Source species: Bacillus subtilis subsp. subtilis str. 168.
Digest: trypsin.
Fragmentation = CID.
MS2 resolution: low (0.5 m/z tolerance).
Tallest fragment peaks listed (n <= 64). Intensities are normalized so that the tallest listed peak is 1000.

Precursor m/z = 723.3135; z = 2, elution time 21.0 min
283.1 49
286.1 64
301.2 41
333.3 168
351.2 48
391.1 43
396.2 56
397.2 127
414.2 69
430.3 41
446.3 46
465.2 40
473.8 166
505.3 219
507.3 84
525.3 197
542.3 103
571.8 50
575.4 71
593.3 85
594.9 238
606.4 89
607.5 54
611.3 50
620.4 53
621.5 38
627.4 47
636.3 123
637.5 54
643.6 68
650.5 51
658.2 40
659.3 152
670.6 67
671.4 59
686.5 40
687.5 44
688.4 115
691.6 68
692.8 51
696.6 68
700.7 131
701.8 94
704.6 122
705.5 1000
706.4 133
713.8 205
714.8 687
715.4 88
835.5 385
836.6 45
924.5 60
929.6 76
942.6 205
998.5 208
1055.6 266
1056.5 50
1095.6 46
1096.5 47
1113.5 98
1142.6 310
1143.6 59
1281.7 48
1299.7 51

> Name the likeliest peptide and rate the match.
SSESGYDNC[Carbamidomethyl]ISVK - very high

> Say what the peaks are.
y3	333.3
y4	446.3
y5	606.4
y7	835.5
y8	998.5
y9	1055.6
y10	1142.6
y11++	636.3
b4	391.1
b6	611.3
b10	1113.5
b12	1299.7
b3-H2O	286.1
b5-H2O	430.3
b6-H2O	593.3
b10-H2O	1095.6
b10-NH3	1096.5
b12-H2O	1281.7
parent-H2O++	714.8
y7 13C	836.6
y9 13C	1056.5
y10 13C	1143.6

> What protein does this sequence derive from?
D-3-phosphoglycerate dehydrogenase (serA, P35136), residues 402 to 414.

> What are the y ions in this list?
y3, y4, y5, y7, y8, y9, y10 and y11.

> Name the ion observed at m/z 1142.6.
m/z 1142.6 represents y10, namely the last 10 residues (SGYDNCISVK), charge 1+.

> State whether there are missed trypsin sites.
Missed sites: 0.